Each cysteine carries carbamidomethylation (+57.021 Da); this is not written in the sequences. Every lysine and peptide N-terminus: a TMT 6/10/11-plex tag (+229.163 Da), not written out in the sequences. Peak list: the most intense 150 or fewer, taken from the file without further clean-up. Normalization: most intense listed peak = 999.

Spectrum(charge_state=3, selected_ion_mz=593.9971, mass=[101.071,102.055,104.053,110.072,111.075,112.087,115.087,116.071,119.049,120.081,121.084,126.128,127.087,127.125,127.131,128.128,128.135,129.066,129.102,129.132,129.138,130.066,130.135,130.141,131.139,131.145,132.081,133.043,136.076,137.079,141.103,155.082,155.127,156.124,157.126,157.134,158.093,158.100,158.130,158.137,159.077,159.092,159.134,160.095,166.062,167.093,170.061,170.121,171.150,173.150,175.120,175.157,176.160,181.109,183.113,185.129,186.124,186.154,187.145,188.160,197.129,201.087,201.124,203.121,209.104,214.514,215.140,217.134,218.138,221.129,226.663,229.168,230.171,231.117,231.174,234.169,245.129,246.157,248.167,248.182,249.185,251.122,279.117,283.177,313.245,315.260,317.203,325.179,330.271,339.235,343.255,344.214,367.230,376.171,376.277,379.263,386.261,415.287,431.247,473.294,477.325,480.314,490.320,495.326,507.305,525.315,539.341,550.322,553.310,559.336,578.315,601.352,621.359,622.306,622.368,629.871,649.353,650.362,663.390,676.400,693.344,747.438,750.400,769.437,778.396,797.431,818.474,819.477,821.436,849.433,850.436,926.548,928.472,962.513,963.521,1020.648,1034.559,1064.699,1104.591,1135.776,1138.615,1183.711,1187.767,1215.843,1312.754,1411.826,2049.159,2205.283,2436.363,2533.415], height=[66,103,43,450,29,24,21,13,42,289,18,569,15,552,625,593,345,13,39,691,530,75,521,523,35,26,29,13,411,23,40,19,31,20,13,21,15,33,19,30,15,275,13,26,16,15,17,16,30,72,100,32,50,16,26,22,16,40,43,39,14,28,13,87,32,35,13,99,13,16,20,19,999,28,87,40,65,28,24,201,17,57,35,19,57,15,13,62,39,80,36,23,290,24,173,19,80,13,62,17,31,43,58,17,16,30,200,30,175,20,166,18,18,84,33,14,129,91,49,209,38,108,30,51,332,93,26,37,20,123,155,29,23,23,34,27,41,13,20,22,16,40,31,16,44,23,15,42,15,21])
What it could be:
  SNFAEALAAHKY (high)
Elemental formula: C76[13C]8H128N18[15N]2O22; Calculated mass: 1778.9721 Da; Error: -1.5 ppm; Share of listed intensity explained: 65%; Bonds covered: 10 of 11; Cleavage: one end was not made by the enzyme
Interpreted peaks:
E immonium	102.055
H immonium	110.072
H immonium M+1	111.075
F immonium	120.081
F immonium M+1	121.084
reporter	126.128
reporter	127.125
reporter	127.131
reporter	128.128
reporter	128.135
reporter	129.132
reporter	129.138
reporter	130.135
reporter	130.141
reporter	131.139
reporter	131.145
Y immonium	136.076
Y immonium M+1	137.079
whole tag	230.171
whole tag M+1	231.174
b1	317.203
b2	431.247
y2	539.341
a3	550.322
b3	578.315
a4	621.359
b4	649.353
b4 M+1	650.362
y3	676.400
y4	747.438
a5	750.400
b5	778.396
y5	818.474
a6	821.436
b6	849.433
b7	962.513
b9	1104.591

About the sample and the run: The sample originates from Homo sapiens. Experimental condition: strain: iPSC line with NKX2-1 GFP and SFTPC tdTomato reporters; material: iPSC-derived alveolar epithelial type 2 cells; genotype: doxycycline-inducible KRAS G12D in AAVS1; extract: whole proteome; tmt mix: doxycycline vs vehicle. The proteins were cleaved with trypsin. Instrument: Q Exactive HF-X. The peak lists were processed by MaxQuant, which moves fragments of known charge to their 1+ m/z.